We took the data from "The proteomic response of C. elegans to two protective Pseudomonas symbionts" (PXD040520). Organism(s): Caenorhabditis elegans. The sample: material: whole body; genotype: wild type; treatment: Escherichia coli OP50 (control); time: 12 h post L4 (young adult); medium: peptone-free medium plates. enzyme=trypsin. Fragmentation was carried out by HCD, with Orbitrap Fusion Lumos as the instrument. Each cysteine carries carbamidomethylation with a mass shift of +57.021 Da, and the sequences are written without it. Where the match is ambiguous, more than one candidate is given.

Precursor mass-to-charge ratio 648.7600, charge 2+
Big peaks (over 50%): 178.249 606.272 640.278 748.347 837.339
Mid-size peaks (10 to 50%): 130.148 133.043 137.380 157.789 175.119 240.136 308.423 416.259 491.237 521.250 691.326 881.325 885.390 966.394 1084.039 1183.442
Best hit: IGCECADGCVR (very high)
Mods: only the fixed ones; Theoretical neutral mass: 1295.5057 Da; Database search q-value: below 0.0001; Protein match: AbLIM_anchor domain-containing protein (C30F12.5, H2KZ48); Protein's organism: Caenorhabditis elegans
Interpreted peaks: 133.04: C(cam) immonium, 175.12: y1, 491.24: y4, 606.27: y5, 837.34: y7, 966.39: y8, 1183.44: y10